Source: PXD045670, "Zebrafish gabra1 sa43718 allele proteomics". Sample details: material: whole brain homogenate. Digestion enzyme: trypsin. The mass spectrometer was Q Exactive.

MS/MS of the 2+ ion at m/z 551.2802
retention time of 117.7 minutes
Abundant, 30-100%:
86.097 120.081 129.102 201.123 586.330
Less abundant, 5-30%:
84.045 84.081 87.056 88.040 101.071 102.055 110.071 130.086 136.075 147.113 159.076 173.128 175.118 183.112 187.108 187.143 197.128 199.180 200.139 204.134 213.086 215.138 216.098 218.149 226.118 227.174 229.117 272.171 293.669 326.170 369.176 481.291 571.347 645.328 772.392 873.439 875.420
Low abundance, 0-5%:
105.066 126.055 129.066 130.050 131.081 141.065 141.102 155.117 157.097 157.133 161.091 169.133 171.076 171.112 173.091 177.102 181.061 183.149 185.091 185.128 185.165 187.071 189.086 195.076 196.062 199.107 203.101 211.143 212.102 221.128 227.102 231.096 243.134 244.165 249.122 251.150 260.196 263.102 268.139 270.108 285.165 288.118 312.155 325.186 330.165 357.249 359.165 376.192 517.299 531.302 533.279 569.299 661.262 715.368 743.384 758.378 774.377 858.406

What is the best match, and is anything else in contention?
1) DLTGEPLNSR (confidence 0.99)

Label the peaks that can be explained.
84.045 [imm E-H2O], 86.097 [imm L/I], 87.056 [imm N], 88.040 [a1], 102.055 [imm E], 175.118 [y1], 201.123 [a2], 229.117 [b2], 270.108 [internal-TGE-H2O], 288.118 [internal-TGE], 293.669 [y5++], 312.155 [b3-H2O], 325.186 [internal-PLN], 330.165 [b3], 359.165 [y3-NH3], 369.176 [b4-H2O], 376.192 [y3], 569.299 [y5-NH3], 586.330 [y5], 715.368 [y6], 772.392 [y7], 873.439 [y8]

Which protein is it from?
Calcineurin B homologous protein 1 (chp1, Q7T2F7), residues 101 to 110.

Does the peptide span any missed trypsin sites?
No missed cleavages.